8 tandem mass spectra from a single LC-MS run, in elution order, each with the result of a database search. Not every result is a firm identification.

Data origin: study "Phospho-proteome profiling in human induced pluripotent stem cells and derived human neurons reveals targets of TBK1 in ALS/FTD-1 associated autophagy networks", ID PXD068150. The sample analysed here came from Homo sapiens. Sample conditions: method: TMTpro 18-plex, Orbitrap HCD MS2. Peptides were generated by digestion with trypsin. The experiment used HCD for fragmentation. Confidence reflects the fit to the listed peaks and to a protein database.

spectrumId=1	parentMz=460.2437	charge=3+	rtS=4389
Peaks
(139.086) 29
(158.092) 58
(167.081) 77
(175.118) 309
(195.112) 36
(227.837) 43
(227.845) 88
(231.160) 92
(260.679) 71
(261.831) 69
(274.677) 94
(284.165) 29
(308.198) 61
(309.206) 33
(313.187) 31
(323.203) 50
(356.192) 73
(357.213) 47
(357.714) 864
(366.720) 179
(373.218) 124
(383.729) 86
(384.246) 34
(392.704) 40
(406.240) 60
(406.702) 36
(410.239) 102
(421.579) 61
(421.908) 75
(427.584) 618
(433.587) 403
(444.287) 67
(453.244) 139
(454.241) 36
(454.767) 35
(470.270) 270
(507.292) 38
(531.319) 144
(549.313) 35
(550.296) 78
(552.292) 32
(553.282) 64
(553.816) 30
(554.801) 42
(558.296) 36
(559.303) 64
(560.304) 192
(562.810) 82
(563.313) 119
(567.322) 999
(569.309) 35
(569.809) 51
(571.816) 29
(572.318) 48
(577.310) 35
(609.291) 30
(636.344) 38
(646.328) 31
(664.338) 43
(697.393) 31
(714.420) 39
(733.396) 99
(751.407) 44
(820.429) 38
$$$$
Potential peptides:
1. [TMTpro]-RSPS[Phospho]PPPTR - confident
Molecular formula: C50[13C]7H97N16[15N]2O19P
Calculated mass: 1377.7091 Da
Explained intensity: 63%
Residues the ladder does not order: P7-T8
Fragment matches: y5 = 567.322; b4-H3PO4²⁺ = 357.714; precursor-H3PO4³⁺ = 427.584; y1 = 175.118; y4 = 470.270; b2-NH3 = 531.319; y4-NH3 = 453.244; y3 = 373.218; y7-H3PO4 = 733.396; b2²⁺ = 274.677; b1²⁺ = 231.160; y5-NH3 = 550.296; y3-NH3 = 356.192; b5-H3PO4²⁺ = 406.240; y1-NH3 = 158.092; b3²⁺ = 323.203; b4-H3PO4 = 714.420; y8-H3PO4 = 820.429; y6-H3PO4 = 636.344; b4²⁺ = 406.702; int. PP = 195.112; precursor-H2O³⁺ = 454.241; y5-H2O = 549.313; b6-H3PO4²⁺ = 454.767; b8-H3PO4²⁺ = 553.816; y5²⁺ = 284.165

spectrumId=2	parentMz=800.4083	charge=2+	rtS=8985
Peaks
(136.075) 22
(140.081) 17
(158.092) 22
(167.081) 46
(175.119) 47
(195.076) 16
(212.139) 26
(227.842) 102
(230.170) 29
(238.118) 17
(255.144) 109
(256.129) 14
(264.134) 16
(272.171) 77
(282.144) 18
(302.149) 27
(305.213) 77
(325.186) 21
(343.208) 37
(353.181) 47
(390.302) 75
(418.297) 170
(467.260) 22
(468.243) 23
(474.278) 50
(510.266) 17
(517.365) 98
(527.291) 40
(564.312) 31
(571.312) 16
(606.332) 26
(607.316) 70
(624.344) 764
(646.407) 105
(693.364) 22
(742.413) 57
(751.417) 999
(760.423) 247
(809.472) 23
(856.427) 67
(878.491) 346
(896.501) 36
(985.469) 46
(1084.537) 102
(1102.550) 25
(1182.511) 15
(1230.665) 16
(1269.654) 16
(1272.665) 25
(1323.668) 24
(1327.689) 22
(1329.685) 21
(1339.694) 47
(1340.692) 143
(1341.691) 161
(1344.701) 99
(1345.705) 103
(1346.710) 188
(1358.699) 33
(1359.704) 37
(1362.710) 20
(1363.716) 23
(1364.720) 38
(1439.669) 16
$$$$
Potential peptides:
1. [TMTpro]-IVEYS[Phospho]PPSAPR - confident
Molecular formula: C63[13C]7H112N15[15N]2O23P
Calculated mass: 1598.8030 Da
Explained intensity: 66%
Residues the ladder does not order: P7-S8
Fragment matches: precursor-H3PO4²⁺ = 751.417; y6 = 624.344; b5-H3PO4 = 878.491; b1 = 418.297; y2-NH3 = 255.144; b3 = 646.407; y10-H3PO4 = 1084.537; b2 = 517.365; y2 = 272.171; cleaved tag = 305.213; a1 = 390.302; y6-NH3 = 607.316; y8-H3PO4 = 856.427; int. PPSA = 353.181; y1 = 175.119; y9-H3PO4 = 985.469; y5 = 527.291; y3 = 343.208; y6-H2O = 606.332; b4 = 809.472; y1-NH3 = 158.092; y7-H3PO4 = 693.364; Y immonium = 136.075; int. PPS = 282.144; y5-NH3 = 510.266; int. PSA-H2O = 238.118; int. PPS-H2O = 264.134; b9-H3PO4 = 1230.665; y10 = 1182.511; int. PSA = 256.129

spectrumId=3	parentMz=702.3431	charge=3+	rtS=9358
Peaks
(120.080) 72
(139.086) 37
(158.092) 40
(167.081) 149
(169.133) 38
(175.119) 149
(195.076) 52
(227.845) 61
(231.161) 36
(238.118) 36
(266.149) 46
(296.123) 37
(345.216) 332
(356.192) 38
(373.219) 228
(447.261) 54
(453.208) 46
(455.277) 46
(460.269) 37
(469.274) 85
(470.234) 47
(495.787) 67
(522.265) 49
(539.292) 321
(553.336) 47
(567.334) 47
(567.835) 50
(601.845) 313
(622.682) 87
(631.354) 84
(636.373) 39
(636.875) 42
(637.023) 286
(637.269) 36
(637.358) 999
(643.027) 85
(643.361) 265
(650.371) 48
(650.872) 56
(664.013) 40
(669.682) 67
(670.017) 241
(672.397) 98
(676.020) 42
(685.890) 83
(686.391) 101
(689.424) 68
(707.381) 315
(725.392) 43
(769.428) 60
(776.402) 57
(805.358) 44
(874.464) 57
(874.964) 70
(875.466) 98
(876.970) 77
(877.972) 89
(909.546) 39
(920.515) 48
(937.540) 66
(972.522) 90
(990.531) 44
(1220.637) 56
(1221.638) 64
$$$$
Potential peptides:
1. [TMTpro]-RIDFTPVS[Phospho]PAPS[Phospho]PTR - confident
Molecular formula: C81[13C]7H144N22[15N]2O31P2
Calculated mass: 2104.0080 Da
Explained intensity: 43%
Residues the ladder does not order: I2-D3, F4-T5, P6-V7, P9-A10, P11-S12, P13-T14
Fragment matches: b3²⁺ = 345.216; y5-H3PO4 = 539.292; y7-H3PO4 = 707.381; b8-H3PO4²⁺ = 601.845; y3 = 373.219; y1 = 175.119; b10-H3PO4²⁺ 13C = 686.391; b3-NH3 = 672.397; b5²⁺ = 469.274; b10-H3PO4²⁺ = 685.890; F immonium = 120.080; b3 = 689.424; precursor-H3PO4³⁺ = 669.682; b5 = 937.540; b9-H3PO4²⁺ 13C = 650.872; b7²⁺ 13C = 567.835; b5-NH3 = 920.515; b9-H3PO4²⁺ = 650.371; b7²⁺ = 567.334; int. PAP = 266.149; y7 = 805.358; y1-NH3 = 158.092; a5 = 909.546; y3-NH3 = 356.192; b5-H2O²⁺ = 460.269; b1²⁺ = 231.161; y5 = 637.269

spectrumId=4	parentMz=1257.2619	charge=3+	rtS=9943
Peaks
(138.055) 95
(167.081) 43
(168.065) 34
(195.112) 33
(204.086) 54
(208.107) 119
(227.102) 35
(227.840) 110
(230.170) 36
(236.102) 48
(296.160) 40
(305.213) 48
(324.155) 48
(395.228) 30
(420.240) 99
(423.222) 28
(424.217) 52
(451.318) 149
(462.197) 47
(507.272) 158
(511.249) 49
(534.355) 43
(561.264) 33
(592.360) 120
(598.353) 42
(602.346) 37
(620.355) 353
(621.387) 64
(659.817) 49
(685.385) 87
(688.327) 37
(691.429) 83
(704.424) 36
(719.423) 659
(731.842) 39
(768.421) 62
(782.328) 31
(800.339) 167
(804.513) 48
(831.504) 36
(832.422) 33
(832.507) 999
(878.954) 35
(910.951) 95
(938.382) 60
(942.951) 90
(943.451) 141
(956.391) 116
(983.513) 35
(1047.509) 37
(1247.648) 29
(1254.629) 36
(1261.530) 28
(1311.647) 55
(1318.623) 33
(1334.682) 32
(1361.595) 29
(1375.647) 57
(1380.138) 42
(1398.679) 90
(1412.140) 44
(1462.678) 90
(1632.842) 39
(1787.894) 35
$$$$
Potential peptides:
1. [TMTpro]-DSLVLPPTQSSSDSS[Phospho]PPEVSGPSSSQM[Oxidation]SM[Oxidation]K[TMTpro] - unlikely
2. [TMTpro]-DSLVLPPTQSS[Phospho]SDSSPPEVSGPSSSQM[Oxidation]SM[Oxidation]K[TMTpro] - unlikely
3. [TMTpro]-DSLVLPPTQS[Phospho]SSDSSPPEVSGPSSSQM[Oxidation]SM[Oxidation]K[TMTpro] - unlikely
4. [TMTpro]-DSLVLPPTQSSSDS[Phospho]SPPEVSGPSSSQM[Oxidation]SM[Oxidation]K[TMTpro] - unlikely
Same sequence; the site is what is uncertain.
Fragment matches (top candidate): b5 = 832.507; b4 = 719.423; b3 = 620.355; b2 = 507.272; y1 = 451.318; y5-NH3 = 943.451; a3 = 592.360; b1 = 420.240; y15-CH4SO²⁺ = 910.951; y11-CH4SO = 1398.679; y11 = 1462.678; y15²⁺ = 942.951; y3 = 685.385; a4 = 691.429; y3-CH4SO = 621.387; y4-CH4SO = 768.421; y10 = 1375.647; y10-CH4SO = 1311.647; int. PPTQ = 424.217; int. PPTQS = 511.249; y9²⁺ = 659.817; a5 = 804.513; int. PPE = 324.155; cleaved tag = 305.213; y2-CH4SO = 534.355; y2 = 598.353; int. PPT = 296.160; y11²⁺ = 731.842; y10²⁺ = 688.327; y6 = 1047.509; b3-H2O = 602.346; y9-CH4SO = 1254.629; y6-CH4SO = 983.513; b15-H3PO4 = 1787.894; int. PE = 227.102; y4 = 832.422; int. PP = 195.112; y9 = 1318.623; int. PPEV = 423.222

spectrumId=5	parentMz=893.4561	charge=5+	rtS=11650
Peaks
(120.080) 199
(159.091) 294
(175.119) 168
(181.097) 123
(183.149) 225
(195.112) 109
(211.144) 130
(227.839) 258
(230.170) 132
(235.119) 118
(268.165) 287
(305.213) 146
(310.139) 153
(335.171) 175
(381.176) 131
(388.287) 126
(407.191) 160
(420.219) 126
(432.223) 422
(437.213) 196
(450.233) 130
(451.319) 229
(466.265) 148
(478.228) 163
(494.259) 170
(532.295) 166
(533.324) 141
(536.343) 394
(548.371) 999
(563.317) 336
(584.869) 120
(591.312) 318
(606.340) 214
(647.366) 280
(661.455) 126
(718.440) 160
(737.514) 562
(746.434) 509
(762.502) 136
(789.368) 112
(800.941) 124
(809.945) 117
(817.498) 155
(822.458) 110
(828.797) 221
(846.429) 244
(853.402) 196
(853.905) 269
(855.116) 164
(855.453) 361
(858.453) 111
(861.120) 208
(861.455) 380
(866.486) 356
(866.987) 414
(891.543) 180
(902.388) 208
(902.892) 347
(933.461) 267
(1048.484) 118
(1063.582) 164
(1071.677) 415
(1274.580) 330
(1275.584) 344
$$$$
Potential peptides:
1. [TMTpro]-K[TMTpro]PPGT[Phospho]PPPSALPLGAPPPDALPPGPT[Phospho]PEDSPSLETGSR - probable
Molecular formula: C181[13C]14H312N44[15N]4O66P2
Calculated mass: 4462.2360 Da
Explained intensity: 50%
Residues the ladder does not order: P2-A10, P12-L21, P22-T26, P27-E28, P31-E34, T35-S37
Fragment matches: b1 = 737.514; b5-H3PO4 = 1071.677; b11²⁺ 13C = 866.987; b5-H3PO4²⁺ = 536.343; b11²⁺ = 866.486; y17²⁺ 13C = 902.892; y12 13C = 1275.584; int. PPPSAL = 563.317; y12 = 1274.580; int. PPPDAL = 591.312; int. PLG = 268.165; y17-H3PO4²⁺ 13C = 853.905; y9 = 933.461; y8 = 846.429; y17²⁺ = 902.388; y17-H3PO4²⁺ = 853.402; int. PPDAL = 494.259; y1 = 175.119; int. PPPDA = 478.228; int. PPPD = 407.191; b11-H3PO4²⁺ = 817.498; int. PPD = 310.139; int. PPSAL = 466.265; cleaved tag = 305.213; int. PPDA = 381.176; int. PPPSA = 450.233; y4 = 420.219; b10-H2O²⁺ = 800.941; b6-H3PO4²⁺ = 584.869; y10 = 1048.484; b10²⁺ = 809.945

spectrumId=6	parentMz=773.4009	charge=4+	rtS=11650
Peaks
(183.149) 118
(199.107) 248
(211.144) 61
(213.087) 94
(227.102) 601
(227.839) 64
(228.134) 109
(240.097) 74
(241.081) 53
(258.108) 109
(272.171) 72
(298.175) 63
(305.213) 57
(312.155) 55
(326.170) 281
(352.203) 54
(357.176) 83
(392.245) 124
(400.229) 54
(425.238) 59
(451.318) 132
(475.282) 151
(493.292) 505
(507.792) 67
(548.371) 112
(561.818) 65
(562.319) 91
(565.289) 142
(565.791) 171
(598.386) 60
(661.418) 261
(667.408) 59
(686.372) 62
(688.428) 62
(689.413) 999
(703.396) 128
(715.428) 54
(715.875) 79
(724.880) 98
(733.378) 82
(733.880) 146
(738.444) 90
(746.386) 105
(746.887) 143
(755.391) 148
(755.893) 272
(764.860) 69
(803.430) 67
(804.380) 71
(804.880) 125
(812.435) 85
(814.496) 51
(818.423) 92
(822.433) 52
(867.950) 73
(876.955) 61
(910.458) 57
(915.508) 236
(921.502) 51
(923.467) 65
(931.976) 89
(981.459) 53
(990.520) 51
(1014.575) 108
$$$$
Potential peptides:
1. [TMTpro]-STPVPEVVQELPLTS[Phospho]PVDDFRQPR - likely
2. [TMTpro]-STPVPEVVQELPLT[Phospho]SPVDDFRQPR - unlikely
Same sequence; the site is what is uncertain.
Fragment matches (top candidate): b4 = 689.413; b2 = 493.292; int. VPE = 326.170; a4 = 661.418; b6 = 915.508; y9²⁺ 13C = 565.791; b2-H2O = 475.282; y13-H3PO4²⁺ = 755.391; y9²⁺ = 565.289; y5 = 703.396; y13²⁺ 13C = 804.880; b1 = 392.245; b7 = 1014.575; y6 = 818.423; int. VQE = 357.176; y2 = 272.171; y13²⁺ = 804.380; int. TPV = 298.175; y5-NH3 = 686.372; int. VPEV = 425.238; cleaved tag = 305.213; int. PVD = 312.155; y5²⁺ = 352.203; y3 = 400.229

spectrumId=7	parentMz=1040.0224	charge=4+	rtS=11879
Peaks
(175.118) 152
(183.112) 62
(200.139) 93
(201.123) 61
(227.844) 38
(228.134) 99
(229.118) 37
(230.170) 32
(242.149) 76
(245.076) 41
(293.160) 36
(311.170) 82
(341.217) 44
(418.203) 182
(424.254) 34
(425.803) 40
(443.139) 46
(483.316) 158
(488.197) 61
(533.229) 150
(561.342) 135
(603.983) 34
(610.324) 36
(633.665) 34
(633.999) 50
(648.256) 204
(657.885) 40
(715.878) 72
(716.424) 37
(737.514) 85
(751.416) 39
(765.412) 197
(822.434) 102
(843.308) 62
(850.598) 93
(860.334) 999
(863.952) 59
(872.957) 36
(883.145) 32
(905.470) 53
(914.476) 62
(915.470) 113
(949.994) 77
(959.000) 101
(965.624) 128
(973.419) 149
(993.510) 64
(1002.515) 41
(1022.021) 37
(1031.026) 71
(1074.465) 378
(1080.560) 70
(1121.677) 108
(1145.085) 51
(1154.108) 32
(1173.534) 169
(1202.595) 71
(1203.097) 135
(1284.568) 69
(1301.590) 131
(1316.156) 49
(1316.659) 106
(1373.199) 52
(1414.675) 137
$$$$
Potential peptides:
1. [TMTpro]-K[TMTpro]INSS[Phospho]PNVNTTASGVEDLNIIQVTIPDDDNER - possible
2. [TMTpro]-K[TMTpro]INSSPNVNTTAS[Phospho]GVEDLNIIQVTIPDDDNER - unlikely
3. [TMTpro]-K[TMTpro]INS[Phospho]SPNVNTTASGVEDLNIIQVTIPDDDNER - unlikely
4. [TMTpro]-K[TMTpro]INSSPNVNT[Phospho]TASGVEDLNIIQVTIPDDDNER - unlikely
Same sequence; the site is what is uncertain.
Fragment matches (top candidate): y7 = 860.334; y9 = 1074.465; y5 = 648.256; y3 = 418.203; y10 = 1173.534; y1 = 175.118; y4 = 533.229; y8 = 973.419; y12 = 1414.675; y11 = 1301.590; int. IN = 228.134; b2 = 850.598; int. IN-CO = 200.139; b1 = 737.514; int. PNV = 311.170; b12-NH3²⁺ = 949.994; int. IQ = 242.149; y11-NH3 = 1284.568; b13-NH3²⁺ = 993.510; y7-NH3 = 843.308; b11-NH3²⁺ = 914.476; int. VT-H2O = 183.112; int. VT = 201.123; b10-NH3²⁺ = 863.952; int. PDDD = 443.139; int. LNI = 341.217; int. ED = 245.076; b2²⁺ = 425.803; int. VE = 229.118; b14-NH3²⁺ = 1022.021

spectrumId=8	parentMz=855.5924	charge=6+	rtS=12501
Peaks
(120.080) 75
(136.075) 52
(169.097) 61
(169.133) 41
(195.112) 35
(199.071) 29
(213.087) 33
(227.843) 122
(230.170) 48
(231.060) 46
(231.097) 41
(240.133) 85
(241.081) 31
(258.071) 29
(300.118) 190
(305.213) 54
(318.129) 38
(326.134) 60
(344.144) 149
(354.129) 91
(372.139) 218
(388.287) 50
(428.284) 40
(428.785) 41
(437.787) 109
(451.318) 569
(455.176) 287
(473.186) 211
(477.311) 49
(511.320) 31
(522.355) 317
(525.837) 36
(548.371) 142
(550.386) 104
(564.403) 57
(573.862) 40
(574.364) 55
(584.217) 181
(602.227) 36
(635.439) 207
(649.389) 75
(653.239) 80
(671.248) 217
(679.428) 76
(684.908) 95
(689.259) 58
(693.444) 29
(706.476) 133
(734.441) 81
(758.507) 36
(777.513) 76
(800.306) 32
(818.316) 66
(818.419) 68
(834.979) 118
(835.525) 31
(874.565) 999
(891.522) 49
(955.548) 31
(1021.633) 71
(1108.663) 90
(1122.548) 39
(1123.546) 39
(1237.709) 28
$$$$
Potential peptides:
1. [TMTpro]-FK[TMTpro]VQGEAVSNIQENTQT[Phospho]PTVQEESEEEEVDETGVEVK[TMTpro] - unlikely
2. [TMTpro]-FK[TMTpro]VQGEAVSNIQENTQTPTVQEES[Phospho]EEEEVDETGVEVK[TMTpro] - unlikely
3. [TMTpro]-FK[TMTpro]VQGEAVSNIQENTQTPTVQEESEEEEVDET[Phospho]GVEVK[TMTpro] - unlikely
4. [TMTpro]-FK[TMTpro]VQGEAVSNIQENTQTPT[Phospho]VQEESEEEEVDETGVEVK[TMTpro] - unlikely
Same sequence; the site is what is uncertain.
Fragment matches (top candidate): y1 = 451.318; b10²⁺ = 834.979; y2 = 550.386; b7²⁺ = 684.908; b8²⁺ = 734.441; y3 = 679.428; b6²⁺ = 649.389; F immonium = 120.080; cleaved tag = 305.213; b11²⁺ = 891.522; y5 = 835.525; b12²⁺ = 955.548